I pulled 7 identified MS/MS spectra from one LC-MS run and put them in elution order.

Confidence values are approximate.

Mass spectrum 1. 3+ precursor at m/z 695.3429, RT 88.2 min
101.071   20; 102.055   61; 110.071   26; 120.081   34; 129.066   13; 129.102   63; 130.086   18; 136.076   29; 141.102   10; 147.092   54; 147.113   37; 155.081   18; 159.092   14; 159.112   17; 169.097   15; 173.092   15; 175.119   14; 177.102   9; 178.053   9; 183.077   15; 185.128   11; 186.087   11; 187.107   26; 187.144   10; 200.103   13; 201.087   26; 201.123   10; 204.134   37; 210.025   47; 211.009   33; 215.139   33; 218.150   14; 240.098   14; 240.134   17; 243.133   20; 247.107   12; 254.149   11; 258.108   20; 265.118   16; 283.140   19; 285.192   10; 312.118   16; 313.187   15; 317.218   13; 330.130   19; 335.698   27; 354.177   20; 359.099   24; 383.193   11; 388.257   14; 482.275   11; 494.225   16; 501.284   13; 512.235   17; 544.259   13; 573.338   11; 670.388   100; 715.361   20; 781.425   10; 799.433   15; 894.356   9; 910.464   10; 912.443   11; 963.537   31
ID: EAEVTLEAGGAEQEPGQALGK - fairly confident
Error: -0.0 ppm
Bond coverage: 9 of 20
Fragment ions:
101.071: immonium Q
102.055: a1
129.102: y1-H2O
130.086: y1-NH3
147.113: y1
159.112: y3++
173.092: a2
183.077: b2-H2O
186.087: int(AGG)
187.107: y2-NH3
201.087: b2
204.134: y2
240.098: int(EAG-H2O)
258.108: int(EAG)
283.140: int(PGQ)
312.118: b3-H2O
313.187: int(QAL)
317.218: y3
330.130: b3
335.698: y7++
354.177: int(PGQA)
388.257: y4
512.235: b5-H2O
573.338: y6
670.388: y7
781.425: y8-H2O
799.433: y8
910.464: y9-NH3

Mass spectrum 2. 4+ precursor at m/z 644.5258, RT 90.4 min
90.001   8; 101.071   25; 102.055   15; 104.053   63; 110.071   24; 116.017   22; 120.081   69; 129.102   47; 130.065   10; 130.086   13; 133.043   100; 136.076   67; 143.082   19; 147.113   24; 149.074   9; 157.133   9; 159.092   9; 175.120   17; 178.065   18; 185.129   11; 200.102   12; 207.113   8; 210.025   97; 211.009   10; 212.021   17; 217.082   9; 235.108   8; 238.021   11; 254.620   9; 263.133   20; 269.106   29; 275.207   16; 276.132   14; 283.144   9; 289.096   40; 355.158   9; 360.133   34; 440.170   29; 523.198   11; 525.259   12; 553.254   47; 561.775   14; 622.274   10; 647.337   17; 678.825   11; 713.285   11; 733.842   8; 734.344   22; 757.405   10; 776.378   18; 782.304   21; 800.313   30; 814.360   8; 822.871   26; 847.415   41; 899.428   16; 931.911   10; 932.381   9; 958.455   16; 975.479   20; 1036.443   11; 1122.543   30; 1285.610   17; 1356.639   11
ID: MHGNLC(+57.02)SMC(+57.02)QAYFQAENEEKK - confident
Error: -0.7 ppm
Bond coverage: 15 of 20
Fragment ions:
101.071: immonium Q
102.055: immonium E
104.053: immonium M
110.071: immonium H
120.081: immonium F
129.102: y1-H2O
130.086: y1-NH3
133.043: immonium C(cam)
136.076: immonium Y
147.113: y1
200.102: int(QA)
207.113: int(AY-CO)
235.108: int(AY)
269.106: b2
275.207: y2
276.132: int(FQ)
283.144: y7+++
289.096: int(C(+57.02)Q)
360.133: int(C(+57.02)QA)
440.170: b4
523.198: int(C(+57.02)QAY)
525.259: a5
553.254: b5
561.775: y9++
647.337: y5
678.825: y11++
713.285: b6
733.842: y12-H2O++
734.344: y12-NH3++
776.378: y6
782.304: b7-H2O
800.313: b7
814.360: y13-NH3++
822.871: y13++
847.415: y7
931.911: y15++
958.455: y8-NH3
975.479: y8
1122.543: y9
1285.610: y10
1356.639: y11

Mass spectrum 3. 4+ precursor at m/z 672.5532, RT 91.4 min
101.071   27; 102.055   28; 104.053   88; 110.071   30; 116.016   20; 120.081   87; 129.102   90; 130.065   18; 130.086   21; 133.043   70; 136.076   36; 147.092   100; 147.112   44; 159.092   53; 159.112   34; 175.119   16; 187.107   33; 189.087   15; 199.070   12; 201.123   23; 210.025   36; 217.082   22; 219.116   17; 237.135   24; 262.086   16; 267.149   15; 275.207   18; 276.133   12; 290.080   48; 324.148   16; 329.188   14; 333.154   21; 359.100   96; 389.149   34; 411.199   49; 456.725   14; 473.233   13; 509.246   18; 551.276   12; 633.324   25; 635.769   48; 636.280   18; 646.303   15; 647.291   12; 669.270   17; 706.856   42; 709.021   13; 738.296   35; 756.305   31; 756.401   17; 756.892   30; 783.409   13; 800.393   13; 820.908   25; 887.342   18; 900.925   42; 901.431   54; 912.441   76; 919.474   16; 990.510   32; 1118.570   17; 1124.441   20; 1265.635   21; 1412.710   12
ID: VHGNTC(+57.02)SMC(+57.02)EVFFQAEEEEKKK - confident
Error: +0.4 ppm
Bond coverage: 14 of 21
Fragment ions:
101.071: immonium Q
102.055: immonium E
104.053: immonium M
110.071: immonium H
120.081: immonium F
129.102: y1-H2O
130.086: y1-NH3
133.043: immonium C(cam)
147.112: y1
237.135: b2
275.207: y2
389.149: int(C(+57.02)EV)
509.246: b5
551.276: y9-NH3++
633.324: y10++
669.270: b6
706.856: y11++
738.296: b7-H2O
756.305: b7
756.401: y12++
820.908: y13++
887.342: b8
900.925: y14++
901.431: y14++ isotope
919.474: y7
990.510: y8
1118.570: y9
1265.635: y10
1412.710: y11

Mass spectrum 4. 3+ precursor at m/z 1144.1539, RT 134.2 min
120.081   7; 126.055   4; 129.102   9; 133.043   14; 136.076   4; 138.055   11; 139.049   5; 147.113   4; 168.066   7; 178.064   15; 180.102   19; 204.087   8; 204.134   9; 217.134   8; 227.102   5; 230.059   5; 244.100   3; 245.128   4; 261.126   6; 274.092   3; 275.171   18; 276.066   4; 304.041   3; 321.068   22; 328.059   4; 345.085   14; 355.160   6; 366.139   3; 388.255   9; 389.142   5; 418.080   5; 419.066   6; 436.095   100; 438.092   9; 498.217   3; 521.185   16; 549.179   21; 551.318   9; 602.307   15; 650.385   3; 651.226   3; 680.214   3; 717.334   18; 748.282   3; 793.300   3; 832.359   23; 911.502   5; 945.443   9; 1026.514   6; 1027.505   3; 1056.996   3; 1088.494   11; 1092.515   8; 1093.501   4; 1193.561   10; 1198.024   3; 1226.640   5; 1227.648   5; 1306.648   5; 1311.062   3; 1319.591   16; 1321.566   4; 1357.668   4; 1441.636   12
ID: C(+57.02)C(+57.02)DLPFPEQAC(+57.02)C(+57.02)AEEEKLTFIN(+0.98)DLC(+57.02)GPR - fairly confident
Error: -1.3 ppm
Bond coverage: 11 of 27
Fragment ions:
120.081: immonium F
133.043: a1
217.134: int(PF-CO)
227.102: int(PE)
245.128: int(PF)
276.066: int(C(+57.02)D)
321.068: b2
355.160: int(PEQ)
418.080: b3-H2O
436.095: b3
521.185: a4
549.179: b4
602.307: y5
717.334: y6
793.300: b6
832.359: y7
945.443: y8
1092.515: y9
1193.561: y10
1198.024: y20-NH3++
1306.648: y11
1311.062: y22-NH3++
1319.591: y22++
1441.636: y24++

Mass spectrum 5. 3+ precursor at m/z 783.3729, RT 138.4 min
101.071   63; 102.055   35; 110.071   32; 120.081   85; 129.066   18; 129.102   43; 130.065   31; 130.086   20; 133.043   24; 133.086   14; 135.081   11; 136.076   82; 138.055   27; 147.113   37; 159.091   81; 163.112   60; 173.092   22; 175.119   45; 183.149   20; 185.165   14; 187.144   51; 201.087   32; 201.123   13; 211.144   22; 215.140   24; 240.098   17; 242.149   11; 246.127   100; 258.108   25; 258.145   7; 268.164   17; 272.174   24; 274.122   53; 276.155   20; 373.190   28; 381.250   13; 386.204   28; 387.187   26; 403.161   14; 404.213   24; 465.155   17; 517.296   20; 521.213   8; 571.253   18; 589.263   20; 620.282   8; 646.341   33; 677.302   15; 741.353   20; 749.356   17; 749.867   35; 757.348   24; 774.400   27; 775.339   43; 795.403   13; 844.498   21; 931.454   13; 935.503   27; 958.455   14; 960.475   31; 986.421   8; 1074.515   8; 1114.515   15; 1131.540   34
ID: C(+57.02)IVSEWIAEQGNWQEIQEK selected as M+1 - fairly confident
Bond coverage: 13 of 18
Fragment ions:
101.071: immonium Q
102.055: immonium E
129.102: y1-H2O
130.086: y1-NH3
133.043: a1
147.113: y1
159.091: immonium W
173.092: int(AE-CO)
201.087: int(AE)
240.098: int(EQ-H2O)
242.149: int(IQ)
246.127: a2
258.108: int(EQ)
258.145: y2-H2O
274.122: b2
276.155: y2
373.190: b3
386.204: y3-H2O
387.187: y3-NH3
403.161: int(SEW)
404.213: y3
517.296: y4
571.253: b5-H2O
589.263: b5
646.341: y5
774.400: y6
775.339: b6
960.475: y7
1074.515: y8
1114.515: y9-NH3
1131.540: y9

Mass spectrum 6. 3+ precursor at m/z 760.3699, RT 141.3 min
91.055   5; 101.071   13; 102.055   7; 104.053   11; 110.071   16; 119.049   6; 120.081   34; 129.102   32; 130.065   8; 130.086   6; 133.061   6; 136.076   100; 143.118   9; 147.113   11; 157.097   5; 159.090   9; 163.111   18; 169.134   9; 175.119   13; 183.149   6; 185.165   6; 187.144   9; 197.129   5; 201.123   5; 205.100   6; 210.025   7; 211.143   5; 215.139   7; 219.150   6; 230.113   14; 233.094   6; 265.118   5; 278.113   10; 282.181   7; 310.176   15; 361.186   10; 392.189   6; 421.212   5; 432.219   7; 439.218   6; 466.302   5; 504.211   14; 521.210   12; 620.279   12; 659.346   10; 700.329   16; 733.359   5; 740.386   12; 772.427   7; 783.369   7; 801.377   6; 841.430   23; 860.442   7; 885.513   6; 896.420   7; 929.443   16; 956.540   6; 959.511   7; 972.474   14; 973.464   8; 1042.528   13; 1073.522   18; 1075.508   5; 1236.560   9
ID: KEMDPVTQLYTMTSTLEYK selected as M+1 - fairly confident
Bond coverage: 13 of 18
Fragment ions:
101.071: immonium Q
102.055: immonium E
104.053: immonium M
129.102: y1-H2O
130.086: y1-NH3
136.076: immonium Y
147.113: y1
169.134: int(PV-CO)
187.144: int(TL-CO)
197.129: int(PV)
201.123: int(VT)
205.100: int(TM-CO)
215.139: int(TL)
230.113: int(TQ)
233.094: int(TM)
265.118: int(YT)
310.176: y2
361.186: a3
392.189: b7-H2O++
421.212: y7++
439.218: y3
504.211: b4
700.329: b6
740.386: y6
783.369: b7-H2O
801.377: b7
841.430: y7
929.443: b8
972.474: y8
1042.528: b9
1073.522: y9
1075.508: y18++
1236.560: y10

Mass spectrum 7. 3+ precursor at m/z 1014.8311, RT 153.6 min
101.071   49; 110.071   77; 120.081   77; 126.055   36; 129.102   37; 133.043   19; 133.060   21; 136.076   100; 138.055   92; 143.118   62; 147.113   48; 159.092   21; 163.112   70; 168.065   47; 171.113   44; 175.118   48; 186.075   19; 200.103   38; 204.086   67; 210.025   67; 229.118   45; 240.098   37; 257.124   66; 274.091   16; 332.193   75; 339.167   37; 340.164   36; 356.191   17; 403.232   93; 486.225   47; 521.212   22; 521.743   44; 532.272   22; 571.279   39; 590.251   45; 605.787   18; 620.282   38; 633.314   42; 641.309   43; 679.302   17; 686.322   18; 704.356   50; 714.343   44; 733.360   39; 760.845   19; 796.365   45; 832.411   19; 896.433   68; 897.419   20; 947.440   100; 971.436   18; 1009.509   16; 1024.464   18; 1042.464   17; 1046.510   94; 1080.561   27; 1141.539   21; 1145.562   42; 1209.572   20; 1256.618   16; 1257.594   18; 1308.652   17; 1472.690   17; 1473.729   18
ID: QQVEGTAQEAVSAAGAAAQQVVDQATEAGQK selected as M+1 - fairly confident
Bond coverage: 16 of 30
Fragment ions:
101.071: a1
129.102: y1-H2O
147.113: y1
200.103: int(AAG)
240.098: b2-NH3
257.124: b2
332.193: y3
339.167: b3-NH3
356.191: b3
403.232: y4
532.272: y5
633.314: y6
704.356: y7
714.343: b7
832.411: y8
947.440: y9
971.436: b9
1024.464: b10-H2O
1042.464: b10
1046.510: y10
1141.539: b11
1145.562: y11
1256.618: y12-NH3

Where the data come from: The material is from Homo sapiens. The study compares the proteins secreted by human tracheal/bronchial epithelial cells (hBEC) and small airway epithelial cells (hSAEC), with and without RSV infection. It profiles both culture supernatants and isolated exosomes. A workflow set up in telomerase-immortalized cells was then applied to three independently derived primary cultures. The peptides come from proteins digested with trypsin. Ion dissociation was performed by HCD.